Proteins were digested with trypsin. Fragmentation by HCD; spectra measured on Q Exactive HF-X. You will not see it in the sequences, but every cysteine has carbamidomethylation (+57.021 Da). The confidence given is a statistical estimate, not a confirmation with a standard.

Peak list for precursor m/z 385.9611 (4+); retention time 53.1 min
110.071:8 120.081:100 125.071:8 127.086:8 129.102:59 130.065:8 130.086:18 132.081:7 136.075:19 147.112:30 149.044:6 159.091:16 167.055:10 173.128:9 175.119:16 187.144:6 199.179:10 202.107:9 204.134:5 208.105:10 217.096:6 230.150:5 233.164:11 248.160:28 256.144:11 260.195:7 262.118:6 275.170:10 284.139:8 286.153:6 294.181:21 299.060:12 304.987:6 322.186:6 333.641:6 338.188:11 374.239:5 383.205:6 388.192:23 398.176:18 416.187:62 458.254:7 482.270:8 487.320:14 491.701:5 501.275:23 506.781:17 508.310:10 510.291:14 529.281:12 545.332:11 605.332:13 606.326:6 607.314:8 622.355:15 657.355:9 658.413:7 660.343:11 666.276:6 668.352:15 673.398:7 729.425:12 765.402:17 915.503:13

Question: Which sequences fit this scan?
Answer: RDGSIPWLRPDTK
Match confidence: confident
Other contenders: none close

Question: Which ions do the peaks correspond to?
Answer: 129.102 y1-H2O, 130.086 y1-NH3, 147.112 y1, 159.091 imm. W, 230.150 y2-H2O, 248.160 y2, 338.188 y8^3+, 388.192 a4, 398.176 b4-H2O, 416.187 b4, 458.254 y7^2+, 482.270 int. LRPD, 506.781 y8^2+, 729.425 y6, 765.402 int. PWLRPD, 915.503 y7